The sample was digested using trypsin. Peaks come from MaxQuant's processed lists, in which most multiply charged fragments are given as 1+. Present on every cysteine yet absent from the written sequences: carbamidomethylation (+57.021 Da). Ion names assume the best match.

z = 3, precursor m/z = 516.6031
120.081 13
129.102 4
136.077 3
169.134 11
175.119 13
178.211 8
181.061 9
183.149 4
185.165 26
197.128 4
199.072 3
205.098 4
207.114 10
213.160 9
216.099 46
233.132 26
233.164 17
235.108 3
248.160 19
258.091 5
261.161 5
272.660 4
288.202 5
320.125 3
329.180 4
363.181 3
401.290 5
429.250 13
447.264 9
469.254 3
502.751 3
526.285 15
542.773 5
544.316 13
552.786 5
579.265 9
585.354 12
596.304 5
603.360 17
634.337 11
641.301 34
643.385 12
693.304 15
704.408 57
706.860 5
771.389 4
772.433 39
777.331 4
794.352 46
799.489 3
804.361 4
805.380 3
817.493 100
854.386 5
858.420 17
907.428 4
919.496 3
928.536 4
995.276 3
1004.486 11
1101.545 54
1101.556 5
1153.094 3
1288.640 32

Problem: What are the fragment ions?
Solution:
m/z 120.081: imm F
m/z 129.102: y1-H2O
m/z 185.165: a2
m/z 213.160: b2
m/z 248.160: y2
m/z 329.180: ITN internal
m/z 363.181: y3
m/z 429.250: b4-H2O
m/z 447.264: b4
m/z 502.751: y9(2+)
m/z 544.316: b5
m/z 579.265: y5
m/z 693.304: y6
m/z 777.331: y7-NH3
m/z 794.352: y7
m/z 907.428: y8
m/z 1004.486: y9
m/z 1101.545: y10

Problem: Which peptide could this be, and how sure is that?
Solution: VISFPPITNSEDTK (confident)

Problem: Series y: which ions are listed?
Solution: y2, y3, y5, y6, y7, y8, y9 and y10.

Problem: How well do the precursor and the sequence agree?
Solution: Compared with the calculated m/z (516.6032), the error amounts to -0.3 ppm.

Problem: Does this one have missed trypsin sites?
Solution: None were missed.